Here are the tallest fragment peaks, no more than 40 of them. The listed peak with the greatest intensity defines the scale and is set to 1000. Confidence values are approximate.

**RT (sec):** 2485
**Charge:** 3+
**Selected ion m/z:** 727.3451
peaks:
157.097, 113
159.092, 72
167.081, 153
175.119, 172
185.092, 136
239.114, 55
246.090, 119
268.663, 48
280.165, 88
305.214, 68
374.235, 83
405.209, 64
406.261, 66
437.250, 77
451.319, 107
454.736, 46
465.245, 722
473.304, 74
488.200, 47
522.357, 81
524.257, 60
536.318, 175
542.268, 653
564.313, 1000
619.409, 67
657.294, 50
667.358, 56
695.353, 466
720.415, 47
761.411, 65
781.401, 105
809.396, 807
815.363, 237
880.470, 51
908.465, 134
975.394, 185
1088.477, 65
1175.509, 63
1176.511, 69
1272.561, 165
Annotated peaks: internal PS-CO (157.097), internal PS-H2O (167.081), y1+ (175.119), internal PS (185.092), internal HT (239.114), internal MN (246.090), tag ion (305.214), y3+ (405.209), a1+ (437.250), b1+ (465.245), y8++ (488.200), y4-H2O+ (524.257), a2+ (536.318), y4+ (542.268), b2+ (564.313), y5+ (657.294), a3+ (667.358), b3+ (695.353), a4+ (781.401), b4+ (809.396), y7+ (815.363), a5+ (880.470), b5+ (908.465), y8+ (975.394), y9+ (1088.477), y10+ (1175.509), y10+ M+1 (1176.511), y11+ (1272.561)
Best hit: [+304.2071]-C[+57.0215]VMNVPSLC[+57.0215]GTDHTER, 0.99
Modified residues: a TMTpro tag on the N-terminus, carbamidomethylation on C1 and carbamidomethylation on C9; Chemical formula: C82[13C]7H147N25[15N]2O30S3; Residues whose order the peaks leave open: G10-T11, T14-E15

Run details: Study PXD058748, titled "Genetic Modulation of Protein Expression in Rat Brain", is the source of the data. Sample organism: Rattus norvegicus. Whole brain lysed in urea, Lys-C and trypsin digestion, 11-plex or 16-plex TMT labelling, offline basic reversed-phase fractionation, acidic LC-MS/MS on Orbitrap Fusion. Digested with trypsin. The spectra come from Orbitrap Fusion, and fragmentation was by HCD.